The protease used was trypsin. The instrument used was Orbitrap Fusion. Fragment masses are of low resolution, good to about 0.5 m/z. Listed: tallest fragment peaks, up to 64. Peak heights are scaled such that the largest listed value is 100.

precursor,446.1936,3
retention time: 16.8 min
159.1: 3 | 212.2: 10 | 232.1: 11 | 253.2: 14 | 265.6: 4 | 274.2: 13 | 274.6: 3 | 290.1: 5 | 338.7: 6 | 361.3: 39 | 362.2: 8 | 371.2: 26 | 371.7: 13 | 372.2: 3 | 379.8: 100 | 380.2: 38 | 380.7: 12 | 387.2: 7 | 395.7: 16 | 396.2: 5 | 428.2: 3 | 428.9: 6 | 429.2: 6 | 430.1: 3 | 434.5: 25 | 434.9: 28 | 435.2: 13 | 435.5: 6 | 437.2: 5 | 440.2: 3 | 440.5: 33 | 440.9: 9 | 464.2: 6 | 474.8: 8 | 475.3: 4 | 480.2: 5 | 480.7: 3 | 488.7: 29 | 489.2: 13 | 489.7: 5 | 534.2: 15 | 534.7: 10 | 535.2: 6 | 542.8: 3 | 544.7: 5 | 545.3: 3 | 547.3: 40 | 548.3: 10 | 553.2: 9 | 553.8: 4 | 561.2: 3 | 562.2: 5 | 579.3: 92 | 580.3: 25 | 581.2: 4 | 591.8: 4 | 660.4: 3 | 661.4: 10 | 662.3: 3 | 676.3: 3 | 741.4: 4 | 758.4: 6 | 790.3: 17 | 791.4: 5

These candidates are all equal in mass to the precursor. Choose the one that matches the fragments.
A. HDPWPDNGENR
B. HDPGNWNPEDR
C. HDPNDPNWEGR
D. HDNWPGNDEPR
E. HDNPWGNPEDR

Which one? C, HDPNDPNWEGR. Compare the matched b and y ions: 3 for A, 3 for B, 19 for C, 3 for D and 6 for E.

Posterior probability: 0.99
Annotated peaks:
y(2)	232.1
y(3)	361.3
y(4)	547.3
y(4)^2	274.2
y(5)	661.4
y(6)	758.4
y(6)^2	379.8
y(7)^2	437.2
y(9)^2	542.8
b(2)	253.2
b(4)	464.2
b(5)	579.3
b(5)^2	290.1
b(6)	676.3
b(6)^2	338.7
b(7)	790.3
b(7)^2	395.7
b(8)^2	488.7
b(9)^2	553.2
y(6)-NH3	741.4
b(5)-H2O	561.2
b(5)-NH3	562.2
precursor-H2O^3	440.5
imm. W	159.1
y(3)+i	362.2
y(4)+i	548.3
b(5)+i	580.3
y(5)+i	662.3
b(7)+i	791.4